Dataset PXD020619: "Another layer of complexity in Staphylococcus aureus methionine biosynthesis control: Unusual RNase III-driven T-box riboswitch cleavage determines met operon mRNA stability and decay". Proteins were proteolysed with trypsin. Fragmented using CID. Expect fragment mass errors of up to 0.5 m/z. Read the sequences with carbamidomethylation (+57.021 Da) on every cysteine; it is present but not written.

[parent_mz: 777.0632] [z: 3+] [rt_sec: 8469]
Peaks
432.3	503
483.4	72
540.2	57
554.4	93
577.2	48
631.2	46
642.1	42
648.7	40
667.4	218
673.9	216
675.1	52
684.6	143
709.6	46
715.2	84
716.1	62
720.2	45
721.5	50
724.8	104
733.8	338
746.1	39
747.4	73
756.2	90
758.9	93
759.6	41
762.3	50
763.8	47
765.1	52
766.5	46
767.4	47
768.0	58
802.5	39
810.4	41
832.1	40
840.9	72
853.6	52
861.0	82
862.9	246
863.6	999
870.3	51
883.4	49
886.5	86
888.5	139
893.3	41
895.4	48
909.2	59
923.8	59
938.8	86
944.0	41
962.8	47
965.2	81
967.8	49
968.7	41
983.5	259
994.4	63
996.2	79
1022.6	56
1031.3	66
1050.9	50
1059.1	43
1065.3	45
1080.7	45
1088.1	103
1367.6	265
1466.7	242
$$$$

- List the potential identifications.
  1) DLLSEYDFPGDDVPVIAGSALK(+8): very strong

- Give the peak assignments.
  y9(2+) at 432.3 | y5 at 483.4 | y6 at 554.4 | y7 at 667.4 | y14(2+) at 673.9 | b12(2+) at 684.6 | b6 at 721.5 | b13-H2O(2+) at 724.8 | b13(2+) at 733.8 | y15(2+) at 747.4 | y8 at 766.5 | b15(2+) at 832.1 | y9 at 863.6 | y17(2+) at 886.5 | b16(2+) at 888.5 | y10 at 962.8 | b8 at 983.5 | b20-H2O(2+) at 1022.6 | b21(2+) at 1088.1 | b12 at 1367.6 | b13 at 1466.7

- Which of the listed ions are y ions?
  y5, y6, y7, y8, y9, y10, y14, y15 and y17.

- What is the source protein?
  Elongation factor Tu (tuf, A6QEK0), residues 156 to 177.